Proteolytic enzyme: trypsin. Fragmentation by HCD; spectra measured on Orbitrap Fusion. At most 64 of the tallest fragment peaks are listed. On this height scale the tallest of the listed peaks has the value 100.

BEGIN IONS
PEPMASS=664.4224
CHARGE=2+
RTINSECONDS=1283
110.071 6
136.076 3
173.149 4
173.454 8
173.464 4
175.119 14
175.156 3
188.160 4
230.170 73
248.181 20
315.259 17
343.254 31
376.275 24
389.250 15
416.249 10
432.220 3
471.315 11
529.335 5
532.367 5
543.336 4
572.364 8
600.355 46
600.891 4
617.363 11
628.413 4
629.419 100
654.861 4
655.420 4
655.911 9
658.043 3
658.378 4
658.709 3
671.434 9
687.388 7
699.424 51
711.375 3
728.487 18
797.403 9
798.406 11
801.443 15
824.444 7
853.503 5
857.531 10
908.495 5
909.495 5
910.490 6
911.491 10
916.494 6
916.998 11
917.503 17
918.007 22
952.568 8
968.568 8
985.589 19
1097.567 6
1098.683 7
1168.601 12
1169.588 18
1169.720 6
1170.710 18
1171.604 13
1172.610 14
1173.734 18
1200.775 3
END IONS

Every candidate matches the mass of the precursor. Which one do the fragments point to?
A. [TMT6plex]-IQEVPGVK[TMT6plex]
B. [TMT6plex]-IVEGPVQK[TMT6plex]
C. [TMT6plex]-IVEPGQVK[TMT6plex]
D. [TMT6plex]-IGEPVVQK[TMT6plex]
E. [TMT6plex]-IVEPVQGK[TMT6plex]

(A)
Matching the b and y ions to the spectrum gives 12 for A, 4 for B, 5 for C, 4 for D and 4 for E.

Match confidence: 99%
Fragment annotation: whole tag at 230.17; a1 at 315.26; b1 at 343.25; y1 at 376.28; b2 at 471.32; y3 at 532.37; a3 at 572.36; b3 at 600.36; y4 at 629.42; prec-H2O 2+ at 655.42; prec-NH3 2+ at 655.91; a4 at 671.43; b4 at 699.42; y5 at 728.49; b6 at 853.50; y6 at 857.53; b7 at 952.57; y7-NH3 at 968.57; y7 at 985.59